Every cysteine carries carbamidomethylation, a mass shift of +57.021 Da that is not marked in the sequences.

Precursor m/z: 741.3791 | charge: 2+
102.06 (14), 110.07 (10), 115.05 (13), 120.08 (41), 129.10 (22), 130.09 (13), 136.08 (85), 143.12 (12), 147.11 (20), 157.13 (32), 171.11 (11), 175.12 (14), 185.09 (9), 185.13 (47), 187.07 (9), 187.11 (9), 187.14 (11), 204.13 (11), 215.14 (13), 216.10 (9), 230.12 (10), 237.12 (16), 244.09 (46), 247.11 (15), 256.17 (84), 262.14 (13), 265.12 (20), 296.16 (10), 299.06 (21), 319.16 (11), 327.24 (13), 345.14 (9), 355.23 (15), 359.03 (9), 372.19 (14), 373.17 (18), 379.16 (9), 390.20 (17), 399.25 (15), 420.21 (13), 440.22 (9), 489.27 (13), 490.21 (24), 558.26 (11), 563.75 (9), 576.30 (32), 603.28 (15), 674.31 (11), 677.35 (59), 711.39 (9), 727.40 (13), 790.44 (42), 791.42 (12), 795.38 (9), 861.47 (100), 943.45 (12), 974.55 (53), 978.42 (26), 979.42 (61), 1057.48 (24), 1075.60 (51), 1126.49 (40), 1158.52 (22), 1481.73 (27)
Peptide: GGEYTLALTSVQDK [firm]
Modified residues: none; Molecular formula: C64H104N16O24; Calculated monoisotopic mass: 1480.7409 Da; Precursor mass error: +1.8 ppm; Bond coverage: 12 of 13; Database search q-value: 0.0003; Source protein: Nucleoporin POM152 (SMACR_03501, A0A8S8ZKJ1); Species: Sordaria macrospora; Order taken from the database: none
Assigned peaks: 147.11 is y1, 262.14 is y2, 390.20 is y3, 489.27 is y4, 576.30 is y5, 677.35 is y6, 790.44 is y7, 861.47 is y8, 974.55 is y9, 1075.60 is y10, 115.05 is b2, 244.09 is b3, 129.10 is y1-H2O, 130.09 is y1-NH3, 372.19 is y3-H2O, 373.17 is y3-NH3, 603.28 is b6-H2O, 674.31 is b7-H2O, 216.10 is a3, 157.13 is internal LA-CO, 185.13 is internal LA, 187.07 is internal GE, 187.11 is internal SV, 187.14 is internal TL-CO, 215.14 is internal TL, 237.12 is internal YT-CO, 247.11 is internal YT-H2O, 265.12 is internal YT, 102.06 is imm(E), 136.08 is imm(Y)

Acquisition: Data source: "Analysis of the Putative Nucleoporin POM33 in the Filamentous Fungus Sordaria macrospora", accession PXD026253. Taxon: Sordaria macrospora. Recorded for this sample: material: mycelium; medium: biomalt maize medium (BMM), liquid; time: 3 days growth; extract: anti-TagRFP-T pulldown, in-gel tryptic digest. Digest: trypsin. What were the spectra measured on? Q Exactive HF. Fragment peaks have been charge-reduced to 1+ wherever their charge could be determined.